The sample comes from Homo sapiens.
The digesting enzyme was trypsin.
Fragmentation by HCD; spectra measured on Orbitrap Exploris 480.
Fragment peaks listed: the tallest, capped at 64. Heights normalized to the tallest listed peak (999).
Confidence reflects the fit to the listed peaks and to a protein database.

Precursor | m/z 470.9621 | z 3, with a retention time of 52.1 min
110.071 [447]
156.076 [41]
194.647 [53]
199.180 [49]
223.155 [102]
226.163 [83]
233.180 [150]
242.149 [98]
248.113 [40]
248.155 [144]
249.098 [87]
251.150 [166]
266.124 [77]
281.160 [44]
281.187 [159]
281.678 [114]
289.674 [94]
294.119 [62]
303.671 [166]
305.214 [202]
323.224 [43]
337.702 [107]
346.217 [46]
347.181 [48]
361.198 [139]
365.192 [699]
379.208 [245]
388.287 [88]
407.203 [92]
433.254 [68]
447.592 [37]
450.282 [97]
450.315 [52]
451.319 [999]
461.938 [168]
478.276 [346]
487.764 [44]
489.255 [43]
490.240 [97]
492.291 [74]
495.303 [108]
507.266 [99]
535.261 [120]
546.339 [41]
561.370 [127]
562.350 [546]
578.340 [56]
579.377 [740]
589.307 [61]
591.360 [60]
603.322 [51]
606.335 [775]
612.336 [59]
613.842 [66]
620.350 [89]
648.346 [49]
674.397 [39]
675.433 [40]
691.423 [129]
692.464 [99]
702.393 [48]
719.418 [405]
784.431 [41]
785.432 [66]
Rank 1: VQHIQLLQK[+304.2071] 99%
Mods: a TMTpro tag on K9
Monoisotopic mass: 1409.8679 Da
Matched intensity: 72%
Backbone bonds with an ion: 6 of 8
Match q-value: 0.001
Protein: Fibrinogen alpha chain (FGA, P02671)
Position in protein: 149-157
Species: Homo sapiens
Residues whose order the peaks leave open: V1-H3
Ion assignments: y1 = 451.319, y1++ = 226.163, y2 = 579.377, y3 = 692.464, b3 = 365.192, b4 = 478.276, b5 = 606.335, b5++ = 303.671, b6 = 719.418, y2-H2O = 561.370, y2-NH3 = 562.350, y2-NH3++ = 281.678, y3-NH3 = 675.433, b3-H2O = 347.181, b5-NH3 = 589.307, b6-NH3 = 702.393, a4 = 450.282, a5 = 578.340, a6 = 691.423, internal-HI-CO = 223.155, internal-IQ = 242.149, internal-HI = 251.150, internal-QH = 266.124, internal-QHI = 379.208, internal-HIQL = 492.291, internal-QHIQ = 507.266, H immonium = 110.071, tag ion = 305.214